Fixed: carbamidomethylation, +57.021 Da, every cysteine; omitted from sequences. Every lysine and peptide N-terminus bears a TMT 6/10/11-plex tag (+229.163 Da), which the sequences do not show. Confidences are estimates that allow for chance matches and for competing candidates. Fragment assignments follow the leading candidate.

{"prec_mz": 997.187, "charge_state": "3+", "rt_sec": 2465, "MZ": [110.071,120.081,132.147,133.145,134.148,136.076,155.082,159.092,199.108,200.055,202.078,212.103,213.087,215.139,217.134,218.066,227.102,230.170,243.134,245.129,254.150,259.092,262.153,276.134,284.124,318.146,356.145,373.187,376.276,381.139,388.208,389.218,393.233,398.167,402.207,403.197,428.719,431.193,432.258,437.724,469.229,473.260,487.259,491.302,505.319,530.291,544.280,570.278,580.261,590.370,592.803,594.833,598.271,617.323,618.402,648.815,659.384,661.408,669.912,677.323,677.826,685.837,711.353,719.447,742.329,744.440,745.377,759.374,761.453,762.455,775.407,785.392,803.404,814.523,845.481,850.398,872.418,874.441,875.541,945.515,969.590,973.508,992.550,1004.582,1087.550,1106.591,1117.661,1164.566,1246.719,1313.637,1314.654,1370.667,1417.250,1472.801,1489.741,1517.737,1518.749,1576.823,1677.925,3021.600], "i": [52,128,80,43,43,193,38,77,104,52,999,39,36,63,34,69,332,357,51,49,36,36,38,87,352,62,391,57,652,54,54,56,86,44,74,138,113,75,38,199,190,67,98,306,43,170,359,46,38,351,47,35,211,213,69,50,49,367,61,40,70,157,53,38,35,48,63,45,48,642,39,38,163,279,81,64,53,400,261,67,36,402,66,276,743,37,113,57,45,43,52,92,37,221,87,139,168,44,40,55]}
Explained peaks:
  376.276 y1 +K
  491.302 y2 +D
  590.370 y3 +V
  661.408 y4 +A
  762.455 y5 +T
  875.541 y6 +I
  1004.582 y7 +E
  1117.661 y8 +L
  1246.719 y9 +E
  1472.801 y11 +PE
  393.233 b1 +Y
  530.291 b2 +H
  617.323 b3 +S
  803.404 b4 +W
  402.207 b4++
  874.441 b5 +A
  437.724 b5++
  973.508 b6 +V
  487.259 b6++
  1087.550 b7 +N
  544.280 b7++
  592.803 b8++ +P
  1313.637 b9 +E
  1370.667 b10 +G
  685.837 b10++
  1517.737 b11 +F
  759.374 b11++
  872.418 b13++ +PE
  744.440 y5-H2O
  785.392 b4-H2O
  428.719 b5-H2O++
  648.815 b9-NH3++
  677.323 b10-NH3++
  775.407 a4
  945.515 a6
  1489.741 a11
  199.108 int PE-CO
  212.103 int NP
  215.139 int IT
  217.134 int FP-CO
  227.102 int PE
  243.134 int EL
  245.129 int FP
  259.092 int EE
  284.124 int PEG
  356.145 int PEE
  398.167 int NPEG
  431.193 int PEGF
  469.229 int PEEL
  598.271 int PEELE
  711.353 int PEELEI
  110.071 immonium H
  120.081 immonium F
  136.076 immonium Y
  159.092 immonium W
  230.170 cleaved tag
  1518.749 b11 M+1
Sequence: YHSWAVNPEGFPEELEITAVDK
Match confidence: very high, 99%
Runners-up: none
Mods: only the fixed ones | Chemical formula: C132[13C]8H207N29[15N]2O41 | Calculated mass: 2988.5275 Da | Cleavages seen: 20 of 21

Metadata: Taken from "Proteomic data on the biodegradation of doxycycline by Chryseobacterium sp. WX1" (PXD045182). Organism(s): Chryseobacterium sp. P567. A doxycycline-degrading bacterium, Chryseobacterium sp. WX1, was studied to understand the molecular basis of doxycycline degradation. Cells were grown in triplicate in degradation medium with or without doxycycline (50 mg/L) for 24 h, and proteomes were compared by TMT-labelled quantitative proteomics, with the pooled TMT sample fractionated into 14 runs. Sample conditions: strain: WX1; material: cells; time: 24 h; medium: doxycycline degradation medium. The sample was digested using trypsin. The fragmentation method was HCD, and the measurements were made on Orbitrap Exploris 480.